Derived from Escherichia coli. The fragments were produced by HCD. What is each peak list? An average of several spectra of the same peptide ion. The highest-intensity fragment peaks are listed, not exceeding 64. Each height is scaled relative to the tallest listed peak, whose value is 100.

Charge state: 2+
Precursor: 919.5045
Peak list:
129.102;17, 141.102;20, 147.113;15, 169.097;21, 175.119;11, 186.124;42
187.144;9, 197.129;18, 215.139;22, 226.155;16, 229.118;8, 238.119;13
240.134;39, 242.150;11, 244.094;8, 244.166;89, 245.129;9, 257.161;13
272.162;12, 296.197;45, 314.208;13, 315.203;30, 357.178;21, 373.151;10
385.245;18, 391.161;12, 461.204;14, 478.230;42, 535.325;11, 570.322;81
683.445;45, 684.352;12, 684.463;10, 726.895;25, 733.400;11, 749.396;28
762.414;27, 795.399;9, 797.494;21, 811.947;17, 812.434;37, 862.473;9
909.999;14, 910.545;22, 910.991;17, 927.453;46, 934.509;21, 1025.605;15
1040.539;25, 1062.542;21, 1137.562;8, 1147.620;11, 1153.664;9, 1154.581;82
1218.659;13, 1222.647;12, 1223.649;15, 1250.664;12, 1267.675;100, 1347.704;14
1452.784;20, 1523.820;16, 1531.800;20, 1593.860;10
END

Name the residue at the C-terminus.
K = lysine.

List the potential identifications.
- LTVAK(+58.01)LNIDQNPGTAPK 0.99

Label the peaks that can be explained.
y12 1267.68 | y2 244.17 | y11 1154.58 | y6 570.32 | y9 927.45 | b3-H2O 296.20 | y8 812.43 | y3 315.20 | b14++ 762.41 | y10 1040.54 | b2 215.14 | int IDQ 357.18 | int AP 169.10 | int AP-CO 141.10 | b4 385.25 | b2-H2O 197.13 | precursor-NH3++ 910.99 | y1-H2O 129.10 | b14 1523.82 | y2-H2O 226.16 | y1 147.11 | b3 314.21 | b11-H2O 1250.66 | int TVA 272.16 | y8-NH3 795.40 | a2 187.14 | y11-NH3 1137.56 | int ID 229.12 | int DQ 244.09

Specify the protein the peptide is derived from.
Thioredoxin 1 (trxA, P0AA25), residues 54 to 70.

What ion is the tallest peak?
m/z 1267.675 is due to y12, that is, the last 12 residues (LNIDQNPGTAPK), charge 1+.

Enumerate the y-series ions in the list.
y1, y2, y3, y6, y8, y9, y10, y11 and y12.

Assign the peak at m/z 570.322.
The ion at m/z 570.322 is y6, corresponding to the last 6 residues (PGTAPK), charge 1+.